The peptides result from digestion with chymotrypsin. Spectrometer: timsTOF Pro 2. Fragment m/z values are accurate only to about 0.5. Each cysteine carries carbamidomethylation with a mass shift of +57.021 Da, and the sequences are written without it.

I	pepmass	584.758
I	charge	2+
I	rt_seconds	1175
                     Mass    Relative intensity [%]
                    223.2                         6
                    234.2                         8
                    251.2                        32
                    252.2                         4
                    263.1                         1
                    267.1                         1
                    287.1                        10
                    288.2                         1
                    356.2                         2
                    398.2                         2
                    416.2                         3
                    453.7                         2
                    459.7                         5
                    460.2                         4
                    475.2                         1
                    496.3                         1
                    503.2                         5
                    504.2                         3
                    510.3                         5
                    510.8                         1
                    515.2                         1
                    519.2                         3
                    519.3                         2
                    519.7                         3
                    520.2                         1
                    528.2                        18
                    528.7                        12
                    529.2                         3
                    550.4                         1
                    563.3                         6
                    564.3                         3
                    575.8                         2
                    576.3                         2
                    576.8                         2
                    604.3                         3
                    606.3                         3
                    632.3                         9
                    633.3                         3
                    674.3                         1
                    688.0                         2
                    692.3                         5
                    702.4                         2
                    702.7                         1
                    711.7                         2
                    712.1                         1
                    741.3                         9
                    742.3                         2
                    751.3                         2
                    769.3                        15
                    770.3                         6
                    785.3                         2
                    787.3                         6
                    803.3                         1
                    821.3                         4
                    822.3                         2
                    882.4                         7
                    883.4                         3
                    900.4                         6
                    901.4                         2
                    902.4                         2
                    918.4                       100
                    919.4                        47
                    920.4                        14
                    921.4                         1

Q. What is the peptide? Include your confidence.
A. LHPEEFEHM
Est. probability: 0.99
Alternative assignments: none

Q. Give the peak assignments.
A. [(287.1, "y2"), (416.2, "y3"), (563.3, "y4"), (692.3, "y5"), (821.3, "y6"), (918.4, "y7"), (459.7, "y7 2+"), (528.2, "y8 2+"), (251.2, "b2"), (606.3, "b5"), (882.4, "b7"), (900.4, "y7-H2O"), (234.2, "b2-NH3"), (223.2, "a2"), (575.8, "p-H2O 2+"), (822.3, "y6 13C"), (883.4, "b7 13C"), (901.4, "y7-H2O 13C"), (919.4, "y7 13C")]